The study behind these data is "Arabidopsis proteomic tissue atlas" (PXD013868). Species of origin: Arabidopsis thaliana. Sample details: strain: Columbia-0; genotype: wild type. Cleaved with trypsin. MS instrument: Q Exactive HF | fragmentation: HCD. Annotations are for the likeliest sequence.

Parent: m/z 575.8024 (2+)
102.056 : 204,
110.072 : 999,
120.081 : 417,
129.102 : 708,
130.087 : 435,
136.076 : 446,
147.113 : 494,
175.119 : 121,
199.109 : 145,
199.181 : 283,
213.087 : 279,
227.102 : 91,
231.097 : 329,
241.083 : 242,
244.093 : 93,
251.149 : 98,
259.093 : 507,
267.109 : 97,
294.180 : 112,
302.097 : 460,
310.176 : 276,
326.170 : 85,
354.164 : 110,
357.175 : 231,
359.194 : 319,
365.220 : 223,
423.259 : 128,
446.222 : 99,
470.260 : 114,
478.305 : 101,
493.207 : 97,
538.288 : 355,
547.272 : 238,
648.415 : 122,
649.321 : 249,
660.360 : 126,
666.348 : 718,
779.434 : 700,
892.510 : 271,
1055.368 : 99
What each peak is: 147.11 y1+; 310.18 y2+; 423.26 y3+; 538.29 y4+; 666.35 y5+; 779.43 y6+; 892.51 y7+; 259.09 b2+; 129.10 y1-H2O+; 130.09 y1-NH3+; 649.32 y5-NH3+; 241.08 b2-H2O+; 354.16 b3-H2O+; 102.06 a1+; 231.10 a2+; 244.09 QD internal; 357.18 IQD internal; 470.26 IIQD internal; 136.08 Imm-Y
Best candidate: EEIIQDLYK (secure)
Chemical formula: C52H83N11O18
Monoisotopic mass: 1149.5918 Da
Mass error: -1.3 ppm
Bonds covered: 7 of 8